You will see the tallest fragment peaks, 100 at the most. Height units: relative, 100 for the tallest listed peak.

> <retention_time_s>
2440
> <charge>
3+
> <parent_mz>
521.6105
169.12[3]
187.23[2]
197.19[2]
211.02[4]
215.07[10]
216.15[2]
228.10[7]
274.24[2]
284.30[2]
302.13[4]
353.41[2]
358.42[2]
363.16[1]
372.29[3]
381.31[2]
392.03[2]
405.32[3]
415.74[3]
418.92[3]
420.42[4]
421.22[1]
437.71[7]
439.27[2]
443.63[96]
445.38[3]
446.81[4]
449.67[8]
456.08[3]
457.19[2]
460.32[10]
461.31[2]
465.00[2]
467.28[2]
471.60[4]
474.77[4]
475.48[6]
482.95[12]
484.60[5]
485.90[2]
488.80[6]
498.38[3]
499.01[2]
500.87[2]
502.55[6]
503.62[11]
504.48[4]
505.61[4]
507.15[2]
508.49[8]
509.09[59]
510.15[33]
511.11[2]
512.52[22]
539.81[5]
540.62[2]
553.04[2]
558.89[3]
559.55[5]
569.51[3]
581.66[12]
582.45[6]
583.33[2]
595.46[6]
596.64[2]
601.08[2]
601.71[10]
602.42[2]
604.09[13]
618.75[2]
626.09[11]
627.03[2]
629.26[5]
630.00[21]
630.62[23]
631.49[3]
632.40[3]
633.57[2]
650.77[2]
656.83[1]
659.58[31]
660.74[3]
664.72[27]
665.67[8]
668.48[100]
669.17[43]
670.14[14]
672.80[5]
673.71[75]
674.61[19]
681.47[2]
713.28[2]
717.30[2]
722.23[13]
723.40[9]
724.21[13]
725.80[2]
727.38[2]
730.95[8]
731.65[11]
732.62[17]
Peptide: VQEQELLQKYER (99%)
Mods: none
Molecular formula: C68H111N19O23
Calculated mass: 1561.8100 Da
Intensity explained: 20%
Bond coverage: 4 of 11
Neutral mass: 1561.810 Da
Peak identities: b2 at 228.10, y9^2 at 604.09, b10^2 at 630.62, y10-18^2 at 659.58, y10^2 at 668.48, y11^2 at 732.62

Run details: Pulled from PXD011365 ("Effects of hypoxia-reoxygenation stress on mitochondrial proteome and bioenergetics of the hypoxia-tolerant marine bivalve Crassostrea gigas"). Source organism: Magallana gigas. Experimental condition: material: gill mitochondria. Proteins were proteolysed with trypsin. Fragmentation was carried out by CID. Expect fragment mass errors of up to 0.5 m/z.